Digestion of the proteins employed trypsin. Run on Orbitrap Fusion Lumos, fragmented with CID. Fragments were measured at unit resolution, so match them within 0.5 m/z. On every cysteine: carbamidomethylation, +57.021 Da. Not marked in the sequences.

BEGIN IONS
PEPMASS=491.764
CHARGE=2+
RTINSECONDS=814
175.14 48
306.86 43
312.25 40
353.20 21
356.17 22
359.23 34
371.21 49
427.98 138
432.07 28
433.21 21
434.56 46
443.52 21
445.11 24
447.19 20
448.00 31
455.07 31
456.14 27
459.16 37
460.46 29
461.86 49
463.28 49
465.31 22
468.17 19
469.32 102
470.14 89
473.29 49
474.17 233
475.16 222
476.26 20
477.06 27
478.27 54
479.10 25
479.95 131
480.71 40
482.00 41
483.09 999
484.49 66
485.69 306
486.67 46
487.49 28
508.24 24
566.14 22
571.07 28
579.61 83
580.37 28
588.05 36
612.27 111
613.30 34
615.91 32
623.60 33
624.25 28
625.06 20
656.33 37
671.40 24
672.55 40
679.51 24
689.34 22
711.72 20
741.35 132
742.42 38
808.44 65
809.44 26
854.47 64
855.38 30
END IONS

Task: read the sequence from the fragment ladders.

Precursor m/z = 491.764, charge = 2+, neutral mass = 981.513 Da.

y-ion ladder, read starting at the C-terminus, from H2O plus a proton (19.018):
y1 175.14: +156.12 = R
y2 312.25: +137.11 = H
y4 612.27: +300.02 = tentatively H + Y, or N + W, order unknown
y5 741.35: +129.08 = E
y6 854.47: +113.12 = L/I
Subtracting the last y ion from MH+: 128.05 = K/Q

b-ion series, N-terminus onward, starting at 1.007 (a proton):
b? 371.21: +370.20 = an unassigned stretch
b? 508.24: +137.03 = H
b? 671.40: +163.16 = Y
b? 808.44: +137.04 = H
From: last b ion; to: whole peptide (MH+ - H2O); difference: 156.07 = R

The sequence assigned to this spectrum is KLEHYHR, and its computed mass is 981.514 Da. The masses do not tell L from I or K from Q, so that choice is not read from the ladders.

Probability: 0.99
Interpreted peaks: 175.14 = y1 | 312.25 = y2 | 612.27 = y4 | 741.35 = y5 | 854.47 = y6 | 427.98 = y6++ | 371.21 = b3 | 508.24 = b4 | 671.40 = b5 | 808.44 = b6 | 353.20 = b3-H2O | 483.09 = precursor-H2O++ | 613.30 = y4 13C | 742.42 = y5 13C | 809.44 = b6 13C | 855.38 = y6 13C